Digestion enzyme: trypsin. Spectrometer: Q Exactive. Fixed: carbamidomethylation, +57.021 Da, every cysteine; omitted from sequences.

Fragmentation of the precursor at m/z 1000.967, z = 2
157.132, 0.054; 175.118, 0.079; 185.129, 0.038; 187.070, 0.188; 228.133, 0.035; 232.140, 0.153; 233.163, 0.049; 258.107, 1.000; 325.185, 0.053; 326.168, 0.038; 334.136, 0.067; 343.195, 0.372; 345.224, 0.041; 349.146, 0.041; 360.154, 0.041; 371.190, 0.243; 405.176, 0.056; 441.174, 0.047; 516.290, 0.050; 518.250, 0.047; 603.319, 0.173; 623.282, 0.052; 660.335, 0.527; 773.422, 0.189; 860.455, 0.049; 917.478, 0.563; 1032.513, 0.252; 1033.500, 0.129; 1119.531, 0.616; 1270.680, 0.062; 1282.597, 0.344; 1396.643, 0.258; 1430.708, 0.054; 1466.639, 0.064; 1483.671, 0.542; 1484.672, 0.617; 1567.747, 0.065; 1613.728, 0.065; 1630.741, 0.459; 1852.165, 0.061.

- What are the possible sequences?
  1) ADAIFSNYSDGSLGSGNLGR	very high

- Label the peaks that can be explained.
  258.107 = b_3, 1484.672 = y_15 M+1, 1119.531 = y_12, 917.478 = y_10, 1483.671 = y_15, 660.335 = y_7, 1630.741 = y_16, 343.195 = a_4, 1282.597 = y_13, 1396.643 = y_14, 1032.513 = y_11, 371.190 = b_4, 773.422 = y_8, 187.070 = b_2, 603.319 = y_6, 232.140 = y_2, 175.118 = y_1, 1613.728 = y_16-NH3, 1466.639 = y_15-NH3, 157.132 = internal AI-CO, 516.290 = y_5, 860.455 = y_9, 349.146 = internal FSN, 345.224 = y_3, 185.129 = internal AI, 228.133 = internal NL

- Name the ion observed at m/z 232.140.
  You are looking at y_2 at m/z 232.140, which corresponds to the last 2 residues (GR), charge 1+.

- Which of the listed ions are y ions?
  y1, y2, y3, y5, y6, y7, y8, y9, y10, y11, y12, y13, y14, y15 and y16.